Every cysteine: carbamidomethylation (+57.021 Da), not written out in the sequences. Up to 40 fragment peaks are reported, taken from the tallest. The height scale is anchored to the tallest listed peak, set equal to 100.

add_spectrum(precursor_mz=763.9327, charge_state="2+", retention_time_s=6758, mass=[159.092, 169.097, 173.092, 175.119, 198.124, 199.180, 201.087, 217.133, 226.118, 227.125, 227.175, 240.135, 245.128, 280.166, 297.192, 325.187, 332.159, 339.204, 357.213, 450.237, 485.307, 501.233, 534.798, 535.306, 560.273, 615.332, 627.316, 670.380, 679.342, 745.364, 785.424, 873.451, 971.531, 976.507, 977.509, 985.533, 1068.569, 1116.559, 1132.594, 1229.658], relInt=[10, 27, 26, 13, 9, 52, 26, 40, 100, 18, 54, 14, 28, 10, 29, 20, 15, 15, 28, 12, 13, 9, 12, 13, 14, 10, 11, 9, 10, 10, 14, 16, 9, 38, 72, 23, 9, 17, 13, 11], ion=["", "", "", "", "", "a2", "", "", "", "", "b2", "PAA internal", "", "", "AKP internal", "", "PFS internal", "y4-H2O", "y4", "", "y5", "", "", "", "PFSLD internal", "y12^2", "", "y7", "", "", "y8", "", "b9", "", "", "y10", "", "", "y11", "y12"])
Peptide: LLAPFSLDNAKPAAV (99%)
Modified residues: none | Mass error: +0.3 ppm | Matched intensity: 37% | Bond coverage: 9 of 14 | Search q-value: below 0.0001 | Organism: Cupriavidus metallidurans | Neutral mass: 1525.851 Da

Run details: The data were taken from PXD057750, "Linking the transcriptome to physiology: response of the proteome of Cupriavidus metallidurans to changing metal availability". Sample from Cupriavidus metallidurans CH34. Experimental condition: medium: Tris-buffered mineral salt medium with sodium gluconate. Protease used: trypsin. Fragmentation by HCD; spectra measured on Orbitrap Exploris 480.